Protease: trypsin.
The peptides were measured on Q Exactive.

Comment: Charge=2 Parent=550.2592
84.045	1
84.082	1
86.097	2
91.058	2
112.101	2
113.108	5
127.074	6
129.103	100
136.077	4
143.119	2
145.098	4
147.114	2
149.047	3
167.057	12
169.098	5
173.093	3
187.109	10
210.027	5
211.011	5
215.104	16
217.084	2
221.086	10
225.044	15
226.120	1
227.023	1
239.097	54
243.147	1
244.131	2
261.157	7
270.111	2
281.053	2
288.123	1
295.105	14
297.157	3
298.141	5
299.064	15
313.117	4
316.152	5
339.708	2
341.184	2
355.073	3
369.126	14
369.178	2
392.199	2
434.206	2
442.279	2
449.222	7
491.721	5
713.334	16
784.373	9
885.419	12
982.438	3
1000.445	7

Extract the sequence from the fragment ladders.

Taking the precursor at m/z 550.2592 with its charge of 2+, we get a neutral mass of 1098.504 Da.

Series: y; read from: C-terminus; start: water plus a proton (19.018):
y1 147.114: +128.096 = K
y2 261.157: +114.043 = N
y3 392.199: +131.042 = M
y4 449.222: +57.023 = G
y6 713.334: +264.112 = a gap, perhaps T + Y
y7 784.373: +71.039 = A
y8 885.419: +101.046 = T
y9 1000.445: +115.026 = D
From the final y ion to the full peptide (MH+): 99.07 = V

b ions in order from the N-terminus, measured from a proton (1.007):
b2 215.104: +214.097 = a gap, perhaps D + V
b3 316.152: +101.048 = T

These steps get as far as VDTA[264.112 Da]GMNK, leaving the gaps open.

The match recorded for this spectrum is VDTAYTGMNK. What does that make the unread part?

The gap of 264.112 is YT, calculated 264.111.
Calculated mass 1098.502 Da; observed 1098.504 Da.

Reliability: confident
Assignments: y1 (147.114); y2 (261.157); y3 (392.199); y4 (449.222); y6 (713.334); y7 (784.373); y8 (885.419); y9 (1000.445); b2 (215.104); b3 (316.152); y1-H2O (129.103); y2-H2O (243.147); y2-NH3 (244.131); y8-H2O(2+) (434.206); y9-H2O (982.438); y9-H2O(2+) (491.721); b3-H2O (298.141); b4-H2O (369.178); a2 (187.109); internal DTA-H2O (270.111); internal DTA (288.123); immonium K-NH3 (84.082); immonium Y (136.077)